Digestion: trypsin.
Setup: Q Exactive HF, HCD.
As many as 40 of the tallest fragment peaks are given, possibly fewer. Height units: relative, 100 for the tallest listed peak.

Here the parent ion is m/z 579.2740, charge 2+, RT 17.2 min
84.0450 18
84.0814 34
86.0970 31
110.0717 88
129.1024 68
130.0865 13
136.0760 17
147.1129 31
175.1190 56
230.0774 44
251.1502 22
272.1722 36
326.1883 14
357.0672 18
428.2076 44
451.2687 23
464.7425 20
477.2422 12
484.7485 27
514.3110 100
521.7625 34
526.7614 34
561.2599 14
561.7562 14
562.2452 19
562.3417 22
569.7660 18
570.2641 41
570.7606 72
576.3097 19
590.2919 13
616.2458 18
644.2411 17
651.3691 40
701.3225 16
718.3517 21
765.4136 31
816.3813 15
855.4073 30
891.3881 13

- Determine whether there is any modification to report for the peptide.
  No reportable modification.

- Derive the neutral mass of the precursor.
  The calculation (m/z − 1.00728) × 2 returns 1156.533 Da.

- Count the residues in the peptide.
  Residue count: 9.

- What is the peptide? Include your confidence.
  DNYNHPNKR [99%]

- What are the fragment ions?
  - immonium K-17, 84.0814
- immonium H, 110.0717
- immonium Y, 136.0760
- y1, 175.1190
- b2, 230.0774
- y5^2, 326.1883
- y7^2, 464.7425
- y4, 514.3110
- y8^2, 521.7625
- p-17^2, 570.7606
- a5, 616.2458
- b5, 644.2411
- y5, 651.3691
- y6, 765.4136

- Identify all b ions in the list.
  b2 and b5.

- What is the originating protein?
  Chromodomain-helicase-DNA-binding protein 2 (CHD2, O14647), residues 1622 to 1630.